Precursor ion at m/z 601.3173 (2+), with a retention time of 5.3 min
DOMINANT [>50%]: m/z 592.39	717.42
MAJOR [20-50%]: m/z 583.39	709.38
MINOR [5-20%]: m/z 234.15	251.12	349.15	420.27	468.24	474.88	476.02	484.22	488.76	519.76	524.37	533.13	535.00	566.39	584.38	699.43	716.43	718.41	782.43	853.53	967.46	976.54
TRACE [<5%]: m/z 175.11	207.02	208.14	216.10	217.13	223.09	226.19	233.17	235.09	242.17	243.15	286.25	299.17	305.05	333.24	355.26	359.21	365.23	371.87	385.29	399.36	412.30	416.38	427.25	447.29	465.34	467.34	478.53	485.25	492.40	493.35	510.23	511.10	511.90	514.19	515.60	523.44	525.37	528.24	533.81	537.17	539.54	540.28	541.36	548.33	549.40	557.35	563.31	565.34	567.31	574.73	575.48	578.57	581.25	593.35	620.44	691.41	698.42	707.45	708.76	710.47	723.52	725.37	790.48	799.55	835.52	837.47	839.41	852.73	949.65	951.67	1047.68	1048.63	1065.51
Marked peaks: 226.19 -> y2 +AK(+8.01), 420.27 -> y4 +GH, 549.40 -> y5 +E, 620.44 -> y6 +A, 717.42 -> y7 +P, 853.53 -> y8 +K(+8.01), 427.25 -> y8++, 484.22 -> y9++ +N, 519.76 -> y10++ +A, 235.09 -> b2 +YA, 349.15 -> b3 +N, 485.25 -> b4 +K(+8.01), 782.43 -> b7 +PAE, 976.54 -> b9 +GH, 488.76 -> b9++, 1047.68 -> b10 +A, 524.37 -> b10++, 699.43 -> y7-H2O, 217.13 -> b2-H2O, 467.34 -> b4-H2O, 468.24 -> b4-NH3, 565.34 -> b5-NH3, 592.39 -> prec-H2O++, 718.41 -> y7 13C, 1048.63 -> b10 13C
Assignment: YANK(+8.01)PAEGHAK(+8.01)
How sure: 0.99
Modified residues: a heavy SILAC label on K4 and a heavy SILAC label on K11 | Chemical formula: C40[13C]12H80N12[15N]4O16 | Precursor error: -1.8 ppm | Species: Staphylococcus aureus | Measured neutral mass: 1200.620 Da | Order taken from the database: G8-H9

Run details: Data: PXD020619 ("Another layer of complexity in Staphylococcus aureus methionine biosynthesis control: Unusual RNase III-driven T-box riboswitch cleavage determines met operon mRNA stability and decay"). Sample species: Staphylococcus aureus subsp. aureus str. Newman. Proteolysis: trypsin. Spectra were acquired by CID fragmentation. Expect fragment mass errors of up to 0.5 m/z.